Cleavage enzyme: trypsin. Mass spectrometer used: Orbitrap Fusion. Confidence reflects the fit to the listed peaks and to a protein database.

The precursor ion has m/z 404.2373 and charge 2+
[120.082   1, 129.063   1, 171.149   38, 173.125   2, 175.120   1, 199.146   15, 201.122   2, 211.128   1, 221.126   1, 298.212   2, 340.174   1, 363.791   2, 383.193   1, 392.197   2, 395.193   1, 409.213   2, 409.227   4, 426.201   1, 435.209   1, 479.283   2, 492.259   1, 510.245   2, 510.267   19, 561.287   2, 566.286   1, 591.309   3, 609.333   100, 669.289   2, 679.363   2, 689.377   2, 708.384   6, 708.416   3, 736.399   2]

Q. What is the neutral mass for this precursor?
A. 806.460 Da, from (m/z − 1.00728) × 2.

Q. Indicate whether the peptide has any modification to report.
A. None to report.

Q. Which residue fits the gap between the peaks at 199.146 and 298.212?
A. Subtraction gives 99.066, which matches the residue mass of valine (V) (99.068).

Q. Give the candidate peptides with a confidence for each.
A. VVVTYAR (90%)

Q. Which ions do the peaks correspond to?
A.
171.149: a_2
175.120: y_1
199.146: b_2
201.122: int. VT
298.212: b_3
392.197: y_3-NH3
409.213: y_3
492.259: y_4-H2O
510.267: y_4
609.333: y_5
708.416: y_6

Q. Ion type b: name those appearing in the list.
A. b2 and b3.

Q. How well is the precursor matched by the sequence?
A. The calculated value is m/z 404.2398, and the resulting error is -6.2 ppm.

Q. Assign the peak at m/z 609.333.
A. The peak at m/z 609.333 is y_5: the last 5 residues (VTYAR), charge 1+.